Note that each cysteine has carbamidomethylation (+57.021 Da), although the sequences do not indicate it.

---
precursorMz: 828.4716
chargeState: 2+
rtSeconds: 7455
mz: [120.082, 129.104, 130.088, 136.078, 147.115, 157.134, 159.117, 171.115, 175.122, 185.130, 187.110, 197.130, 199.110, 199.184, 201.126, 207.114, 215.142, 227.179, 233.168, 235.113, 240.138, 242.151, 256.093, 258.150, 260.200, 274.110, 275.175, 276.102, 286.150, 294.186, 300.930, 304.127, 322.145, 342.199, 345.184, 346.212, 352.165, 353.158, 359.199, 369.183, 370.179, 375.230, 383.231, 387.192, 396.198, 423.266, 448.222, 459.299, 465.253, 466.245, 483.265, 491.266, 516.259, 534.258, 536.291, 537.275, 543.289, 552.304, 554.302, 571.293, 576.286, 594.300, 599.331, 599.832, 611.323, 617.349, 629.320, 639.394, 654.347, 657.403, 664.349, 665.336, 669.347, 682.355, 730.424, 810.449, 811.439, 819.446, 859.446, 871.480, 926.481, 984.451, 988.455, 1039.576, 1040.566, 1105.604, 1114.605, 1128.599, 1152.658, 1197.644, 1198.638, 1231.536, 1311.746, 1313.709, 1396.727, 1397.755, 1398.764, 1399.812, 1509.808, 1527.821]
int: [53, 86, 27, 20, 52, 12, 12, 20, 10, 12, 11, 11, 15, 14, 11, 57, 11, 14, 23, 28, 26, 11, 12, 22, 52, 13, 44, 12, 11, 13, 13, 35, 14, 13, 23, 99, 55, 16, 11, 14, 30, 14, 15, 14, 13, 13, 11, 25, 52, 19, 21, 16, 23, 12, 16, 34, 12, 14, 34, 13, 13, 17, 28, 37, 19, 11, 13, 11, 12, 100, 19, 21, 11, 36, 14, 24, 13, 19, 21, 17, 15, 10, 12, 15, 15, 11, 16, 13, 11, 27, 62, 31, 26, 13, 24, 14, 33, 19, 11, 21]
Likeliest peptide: KESPELLELIEDLK
Conf.: 0.99
Molecular formula: C74H126N16O26 | Explained intensity: 23% | Backbone bonds with an ion: 9 of 13 | Taxon: Homo sapiens | Order not fixed by the main ion series: P4-E8
Peak identities:
y1-H2O: 129.104
y1-NH3: 130.088
y1: 147.115
b2-H2O: 240.138
b2: 258.150
y2: 260.200
y3: 375.230
y5-H2O: 599.331
y5: 617.349
y6: 730.424
precursor-H2O^2+: 819.446
b8: 926.481
b9: 1039.576
b10: 1152.658
y10-NH3: 1197.644
y11: 1311.746
b12: 1396.727
y12: 1398.764
b13: 1509.808
y13: 1527.821

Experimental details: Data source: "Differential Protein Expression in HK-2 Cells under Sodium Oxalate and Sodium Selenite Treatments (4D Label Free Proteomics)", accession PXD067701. Sample organism: Homo sapiens. Recorded for this sample: strain: HK-2; material: cells. The protease here was trypsin. Setup: Q Exactive, HCD.